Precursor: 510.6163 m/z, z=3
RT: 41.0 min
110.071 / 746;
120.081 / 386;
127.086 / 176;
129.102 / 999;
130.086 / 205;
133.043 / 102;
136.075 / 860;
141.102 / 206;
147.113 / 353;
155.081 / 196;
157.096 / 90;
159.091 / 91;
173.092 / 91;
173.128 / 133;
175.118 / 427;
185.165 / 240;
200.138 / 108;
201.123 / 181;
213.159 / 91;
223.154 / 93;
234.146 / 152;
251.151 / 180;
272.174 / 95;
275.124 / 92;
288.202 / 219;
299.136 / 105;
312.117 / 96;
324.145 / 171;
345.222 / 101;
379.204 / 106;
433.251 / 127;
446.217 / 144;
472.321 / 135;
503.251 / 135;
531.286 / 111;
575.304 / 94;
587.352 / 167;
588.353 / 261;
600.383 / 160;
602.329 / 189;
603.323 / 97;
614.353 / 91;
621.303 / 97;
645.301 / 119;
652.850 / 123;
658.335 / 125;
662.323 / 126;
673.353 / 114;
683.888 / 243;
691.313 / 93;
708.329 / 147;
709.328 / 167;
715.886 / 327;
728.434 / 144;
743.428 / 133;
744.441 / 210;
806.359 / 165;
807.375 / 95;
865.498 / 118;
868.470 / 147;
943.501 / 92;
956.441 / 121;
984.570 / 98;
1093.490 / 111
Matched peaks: 147.113 [y1 +K] | 234.146 [y2 +S] | 600.383 [y6] | 984.570 [y9 +EVR] | 715.886 [y13^2] | 157.096 [b2 +VG] | 130.086 [y1-NH3] | 683.888 [y13-CH4SO^2] | 129.102 [a2]
Rank 1: VGM[Oxidation]EIEVRPGLVSK - fairly confident, 90%
Precursor mass error: -0.8 ppm
Matched intensity: 22%
Cleavages seen: 6 of 13
Taxon: Nasonia vitripennis
Measured neutral mass: 1528.827 Da
Order taken from the database: M3-I5, E6-R8, P9-V12

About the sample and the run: Species of origin: Nasonia vitripennis. Digestion enzyme: trypsin. Acquired on Q Exactive HF.